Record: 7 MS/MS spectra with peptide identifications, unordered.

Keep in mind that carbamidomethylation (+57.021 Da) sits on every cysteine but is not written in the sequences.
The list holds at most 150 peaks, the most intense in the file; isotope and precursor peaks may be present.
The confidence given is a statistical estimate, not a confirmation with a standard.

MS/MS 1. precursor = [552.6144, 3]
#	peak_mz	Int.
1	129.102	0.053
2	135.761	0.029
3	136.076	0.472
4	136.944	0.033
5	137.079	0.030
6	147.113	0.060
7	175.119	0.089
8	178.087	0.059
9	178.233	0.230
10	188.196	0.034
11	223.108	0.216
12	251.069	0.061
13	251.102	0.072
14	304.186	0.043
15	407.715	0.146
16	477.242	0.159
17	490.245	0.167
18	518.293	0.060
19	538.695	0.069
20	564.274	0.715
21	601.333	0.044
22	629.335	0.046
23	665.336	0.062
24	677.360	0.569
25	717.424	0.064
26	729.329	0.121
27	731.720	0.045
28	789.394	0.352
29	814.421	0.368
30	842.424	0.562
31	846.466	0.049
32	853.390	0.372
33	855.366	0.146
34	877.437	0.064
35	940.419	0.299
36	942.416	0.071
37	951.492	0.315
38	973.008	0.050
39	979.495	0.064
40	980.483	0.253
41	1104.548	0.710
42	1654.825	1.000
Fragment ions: 175.119 y1, 407.715 y7²⁺, 477.242 y4, 490.245 b8²⁺, 564.274 y5, 677.360 y6, 729.329 b6, 814.421 y7, 842.424 b7, 951.492 a8, 979.495 b8
Rank 1: TENRPMIHISTSNR (very likely, 90%)
Source protein: SID1 transmembrane family member 1-like isoform X1 (LOC113502501, A0A7E5WGR4)

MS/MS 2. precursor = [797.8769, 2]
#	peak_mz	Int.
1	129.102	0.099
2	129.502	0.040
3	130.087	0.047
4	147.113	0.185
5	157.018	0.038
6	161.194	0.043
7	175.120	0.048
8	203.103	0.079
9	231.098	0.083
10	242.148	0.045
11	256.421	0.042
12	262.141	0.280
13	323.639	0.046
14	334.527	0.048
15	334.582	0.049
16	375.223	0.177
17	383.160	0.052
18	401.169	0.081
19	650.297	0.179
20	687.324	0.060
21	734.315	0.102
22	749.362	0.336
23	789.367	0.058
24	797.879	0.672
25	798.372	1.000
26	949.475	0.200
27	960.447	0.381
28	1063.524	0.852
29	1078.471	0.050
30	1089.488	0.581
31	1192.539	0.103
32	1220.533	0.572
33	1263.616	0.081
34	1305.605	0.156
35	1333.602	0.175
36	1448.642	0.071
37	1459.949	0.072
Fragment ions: 129.102 y1-H2O, 130.087 y1-NH3, 147.113 y1, 262.141 y2, 375.223 y3, 789.367 precursor-NH3²⁺, 797.879 precursor²⁺, 960.447 b8, 1089.488 b9, 1192.539 a10, 1220.533 b10, 1333.602 b11, 1448.642 b12
Rank 1: MSREDILDEMIDK (very likely, 90%)
Source protein: Peroxisomal targeting signal 1 receptor (LOC113491735, A0A7E5V8T5)

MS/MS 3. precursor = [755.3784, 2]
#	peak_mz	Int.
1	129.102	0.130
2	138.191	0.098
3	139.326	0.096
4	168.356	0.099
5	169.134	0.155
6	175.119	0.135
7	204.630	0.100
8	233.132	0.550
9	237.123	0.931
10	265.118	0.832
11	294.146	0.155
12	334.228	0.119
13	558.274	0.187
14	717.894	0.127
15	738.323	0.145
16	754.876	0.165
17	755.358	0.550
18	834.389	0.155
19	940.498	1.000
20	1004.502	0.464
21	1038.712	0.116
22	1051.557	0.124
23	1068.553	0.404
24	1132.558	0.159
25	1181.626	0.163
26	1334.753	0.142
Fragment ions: 175.119 y1, 237.123 a2, 265.118 b2, 558.274 y9-NH3²⁺, 834.389 y6, 940.498 y8-CH4SO, 1004.502 y8, 1068.553 y9-CH4SO, 1132.558 y9
Rank 1: TYIQGLDM[Oxidation]HFIR (very likely, 90%)
Source protein: Epoxide hydrolase (LOC113501469, A0A7E5WDC0)

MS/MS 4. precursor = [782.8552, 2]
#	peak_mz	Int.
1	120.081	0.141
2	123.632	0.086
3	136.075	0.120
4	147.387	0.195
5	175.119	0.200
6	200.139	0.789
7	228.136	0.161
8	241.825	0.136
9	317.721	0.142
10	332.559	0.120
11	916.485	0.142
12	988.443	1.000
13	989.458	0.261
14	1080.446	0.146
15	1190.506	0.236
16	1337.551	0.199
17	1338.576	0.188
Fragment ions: 120.081 imm(F), 175.119 y1, 200.139 a2, 228.136 b2, 988.443 y8, 1190.506 y10, 1337.551 y11
Rank 1: NIFSDPESEWNAR (very likely, 90%)
Source protein: triacylglycerol lipase (LOC113508562, A0A7E5X501)

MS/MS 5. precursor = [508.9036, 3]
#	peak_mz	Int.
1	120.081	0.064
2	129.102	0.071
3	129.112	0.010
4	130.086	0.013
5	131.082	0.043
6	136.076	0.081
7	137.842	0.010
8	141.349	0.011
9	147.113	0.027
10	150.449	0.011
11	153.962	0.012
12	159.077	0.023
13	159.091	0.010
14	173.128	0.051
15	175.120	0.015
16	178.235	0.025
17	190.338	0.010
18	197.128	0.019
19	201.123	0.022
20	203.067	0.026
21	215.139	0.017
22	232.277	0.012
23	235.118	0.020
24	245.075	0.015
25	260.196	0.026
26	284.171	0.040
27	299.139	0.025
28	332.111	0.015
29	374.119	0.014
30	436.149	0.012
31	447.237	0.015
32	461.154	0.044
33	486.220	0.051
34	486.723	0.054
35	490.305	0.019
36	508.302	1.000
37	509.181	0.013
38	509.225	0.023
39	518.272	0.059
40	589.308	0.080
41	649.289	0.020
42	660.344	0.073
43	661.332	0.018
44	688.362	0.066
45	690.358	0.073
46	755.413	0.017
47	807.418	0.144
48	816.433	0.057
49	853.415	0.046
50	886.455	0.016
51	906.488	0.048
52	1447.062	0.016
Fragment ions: 120.081 imm(F), 129.102 y1-H2O, 130.086 y1-NH3, 131.082 a2, 136.076 imm(Y), 147.113 y1, 159.077 b2, 203.067 int(SD), 245.075 int(DE), 284.171 y2, 332.111 int(SDE), 374.119 int(DEE), 447.237 y3, 461.154 int(SDEE), 518.272 y4, 589.308 y5, 660.344 y6, 807.418 y7, 906.488 y8
Rank 1: GTSDEEVFAAAYHK (near certain, 99%)

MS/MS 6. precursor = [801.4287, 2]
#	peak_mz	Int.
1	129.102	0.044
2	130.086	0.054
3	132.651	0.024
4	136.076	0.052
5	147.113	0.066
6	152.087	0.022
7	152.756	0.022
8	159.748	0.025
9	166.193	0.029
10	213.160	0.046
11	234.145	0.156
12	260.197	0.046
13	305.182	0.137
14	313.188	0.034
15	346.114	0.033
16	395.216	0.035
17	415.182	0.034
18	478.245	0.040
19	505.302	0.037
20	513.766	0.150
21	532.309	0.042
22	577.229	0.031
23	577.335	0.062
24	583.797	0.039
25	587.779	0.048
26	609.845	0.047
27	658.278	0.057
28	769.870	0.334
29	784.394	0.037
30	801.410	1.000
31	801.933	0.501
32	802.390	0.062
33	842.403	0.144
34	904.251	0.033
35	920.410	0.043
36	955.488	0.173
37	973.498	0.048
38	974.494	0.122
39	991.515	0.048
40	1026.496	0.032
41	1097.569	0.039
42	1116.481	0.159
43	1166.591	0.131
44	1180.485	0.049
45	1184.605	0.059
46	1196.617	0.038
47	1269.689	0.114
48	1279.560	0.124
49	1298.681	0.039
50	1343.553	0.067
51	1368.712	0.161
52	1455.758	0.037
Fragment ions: 129.102 y1-H2O, 130.086 y1-NH3, 147.113 y1, 234.145 y2, 305.182 y3, 478.245 b8²⁺, 505.302 y5, 513.766 b9²⁺, 583.797 b11-H2O²⁺, 658.278 b5, 842.403 b7, 955.488 b8, 1097.569 b10, 1166.591 b11-H2O, 1184.605 b11, 1298.681 y13-H2O, 1368.712 b13, 1455.758 b14
Rank 1: ERQEDLAIAASIASK (near certain, 99%)
Source protein: MICAL-like protein 1 isoform X1 (LOC113506105, A0A7E5WV98)

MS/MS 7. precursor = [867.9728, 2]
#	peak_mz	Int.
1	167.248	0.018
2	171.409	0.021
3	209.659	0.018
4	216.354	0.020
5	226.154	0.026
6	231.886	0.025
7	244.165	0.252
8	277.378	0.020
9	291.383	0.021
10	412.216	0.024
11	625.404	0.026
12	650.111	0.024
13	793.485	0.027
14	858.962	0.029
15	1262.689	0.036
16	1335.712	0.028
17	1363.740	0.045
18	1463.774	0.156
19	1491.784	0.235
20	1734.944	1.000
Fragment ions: 226.154 y2-H2O, 244.165 y2, 625.404 b5, 793.485 b7, 858.962 precursor-H2O²⁺, 1262.689 b12, 1363.740 b13, 1491.784 b14, 1734.944 precursor
Rank 1: ELLIRPAPEGGETQPK (very likely, 90%)

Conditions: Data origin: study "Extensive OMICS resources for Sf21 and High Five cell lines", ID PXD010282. The study's record names Spodoptera frugiperda and Trichoplusia ni. Proteolysis was carried out with trypsin. The software merged each recognised isotope cluster into one peak at charge 1.